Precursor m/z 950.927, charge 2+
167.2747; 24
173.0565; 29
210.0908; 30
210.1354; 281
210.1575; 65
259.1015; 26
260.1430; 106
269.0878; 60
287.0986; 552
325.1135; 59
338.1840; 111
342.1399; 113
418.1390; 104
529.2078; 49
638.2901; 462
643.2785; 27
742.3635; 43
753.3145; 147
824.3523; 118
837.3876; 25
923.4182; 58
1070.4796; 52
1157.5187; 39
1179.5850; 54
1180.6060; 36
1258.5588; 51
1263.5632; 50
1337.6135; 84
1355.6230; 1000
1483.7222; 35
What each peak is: b2 173.0565, a3 259.1015, internal MK 260.1430, b3-18 269.0878, b3 287.0986, y2 338.1840, b4 418.1390, b5-17 529.2078, y5 638.2901, b6 643.2785, y13^2+ 742.3635, y6 753.3145, y7 824.3523, y8 923.4182, y9 1070.4796, y10 1157.5187, y11 1258.5588, b12 1263.5632, y12-18 1337.6135, y12 1355.6230, y13 1483.7222
Best match: DGNMKPTSFVAN[+0.9840]GNEYR (0.99)
PTMs: deamidation on N12 | Elemental formula: C80H121N23O29S | Intensity explained: 82% | Precursor neutral mass: 1899.839 Da | Order not fixed by the main ion series: D1-G2, G13-E15, Y16-R17

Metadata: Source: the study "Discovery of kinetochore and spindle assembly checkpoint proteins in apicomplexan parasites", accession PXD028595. Sample organism: Plasmodium berghei anka. Experimental condition: strain: ANKA; extract: immunoprecipitation (on-bead digest). Instrument for these spectra: Q Exactive HF.